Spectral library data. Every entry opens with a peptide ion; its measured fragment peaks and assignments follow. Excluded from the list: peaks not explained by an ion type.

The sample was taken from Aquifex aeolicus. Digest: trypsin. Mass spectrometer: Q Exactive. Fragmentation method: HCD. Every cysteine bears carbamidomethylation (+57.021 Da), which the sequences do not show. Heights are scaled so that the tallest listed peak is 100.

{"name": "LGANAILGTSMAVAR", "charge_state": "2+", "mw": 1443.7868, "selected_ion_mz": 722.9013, "mzs": [158.092, 171.113, 175.120, 186.087, 242.149, 243.109, 246.156, 257.124, 299.171, 314.145, 339.165, 356.193, 399.234, 410.203, 427.230, 523.287, 540.315, 634.334, 735.380, 774.387, 792.402, 887.482, 905.486, 1018.570, 1089.603, 1203.646], "intensities": [4, 8, 7, 7, 5, 6, 4, 5, 7, 14, 6, 6, 8, 22, 23, 13, 10, 7, 11, 4, 82, 5, 100, 41, 13, 6], "assignment": ["y1-NH3", "b2", "y1", "int AN", "b3", "int GAN", "y2", "int ANA", "int NAI", "int GANA", "b4-NH3", "b4", "y4-NH3", "b5-NH3", "b5", "b6-NH3", "b6", "y6", "y7", "y8-H2O", "y8", "y9-H2O", "y9", "y10", "y11", "y12"]}
Posterior probability: 0.99